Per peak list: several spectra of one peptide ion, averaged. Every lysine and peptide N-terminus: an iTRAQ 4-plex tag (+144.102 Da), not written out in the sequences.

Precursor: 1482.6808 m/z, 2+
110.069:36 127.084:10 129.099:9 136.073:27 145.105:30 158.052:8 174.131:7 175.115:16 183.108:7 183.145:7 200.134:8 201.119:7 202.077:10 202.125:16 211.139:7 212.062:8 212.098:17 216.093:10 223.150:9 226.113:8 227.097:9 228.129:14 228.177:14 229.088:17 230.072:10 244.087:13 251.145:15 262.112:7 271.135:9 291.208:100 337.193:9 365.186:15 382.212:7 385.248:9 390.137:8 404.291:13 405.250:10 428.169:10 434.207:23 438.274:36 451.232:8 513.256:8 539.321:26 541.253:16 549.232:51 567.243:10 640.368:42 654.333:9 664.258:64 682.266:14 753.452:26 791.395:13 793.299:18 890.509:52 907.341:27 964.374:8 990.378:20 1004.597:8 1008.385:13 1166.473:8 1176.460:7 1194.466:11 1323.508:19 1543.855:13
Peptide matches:
  GYS[Phospho]DDENTWEPESNLIHLTTFK, 0.98
Formula: C123[13C]6H191N30[15N]2O46P
Explained intensity: 72%
Identified fragments:
ion	m/z
imm. H	110.069
imm. Y	136.073
cleaved tag	145.105
a1	174.131
int NL-28	200.134
int SN	202.077
b1	202.125
int NT	216.093
int IH-28	223.150
int EP	227.097
int NL	228.129
int EN	244.087
int IH	251.145
y1	291.208
a2	337.193
b2	365.186
int PESN	428.169
b3-98	434.207
y2	438.274
y3	539.321
int PESNL	541.253
b4-98	549.232
y4	640.368
int PESNLI	654.333
b5-98	664.258
y5	753.452
b6-98	793.299
y6	890.509
b7-98	907.341
b8-98	1008.385
b9-98	1194.466
b10-98	1323.508
y12	1543.855

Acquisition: Biological source: Plasmodium falciparum. Fragmentation | HCD.